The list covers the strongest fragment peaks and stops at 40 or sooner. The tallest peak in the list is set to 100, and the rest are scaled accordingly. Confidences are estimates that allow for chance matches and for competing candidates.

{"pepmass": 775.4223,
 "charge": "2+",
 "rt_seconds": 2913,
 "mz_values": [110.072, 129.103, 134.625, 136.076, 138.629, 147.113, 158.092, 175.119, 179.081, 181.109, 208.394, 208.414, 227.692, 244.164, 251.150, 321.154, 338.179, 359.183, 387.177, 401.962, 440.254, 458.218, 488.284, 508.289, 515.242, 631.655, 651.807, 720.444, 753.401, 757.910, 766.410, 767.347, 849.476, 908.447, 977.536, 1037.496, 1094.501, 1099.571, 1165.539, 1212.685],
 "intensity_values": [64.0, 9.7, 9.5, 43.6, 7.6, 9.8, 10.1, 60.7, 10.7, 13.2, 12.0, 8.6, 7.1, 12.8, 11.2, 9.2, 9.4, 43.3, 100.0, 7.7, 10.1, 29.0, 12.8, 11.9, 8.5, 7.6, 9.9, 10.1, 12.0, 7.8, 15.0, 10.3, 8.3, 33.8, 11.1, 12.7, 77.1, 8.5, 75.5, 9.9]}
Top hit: (+42.01)-TTATRQEVLGLYR - 99%
Modifications: acetylation on the N-terminus
Chemical formula: C67H112N20O22
Monoisotopic mass: 1548.8260 Da
Mass error: +2.6 ppm
Share of listed intensity explained: 23%
Bond coverage: 7 of 12
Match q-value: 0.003
Protein match: LYR motif-containing protein 1 (LYRM1, O43325)
Observed mass: 1548.830 Da
Ions assigned: 136.076 [imm(Y)], 158.092 [y1-NH3], 175.119 [y1], 321.154 [y2-NH3], 338.179 [y2], 508.289 [y4], 720.444 [y6], 766.410 [prec-H2O++], 849.476 [y7], 977.536 [y8], 1099.571 [b10]

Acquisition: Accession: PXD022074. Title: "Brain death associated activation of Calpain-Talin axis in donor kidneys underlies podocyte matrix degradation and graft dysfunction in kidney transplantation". Origin (species): Homo sapiens. Recorded for this sample: run type: fraction series; material: kidney cortex biopsy, pooled; fraction: gel slice 23. Proteins were subjected to digestion with trypsin. Spectrometer: Q Exactive HF.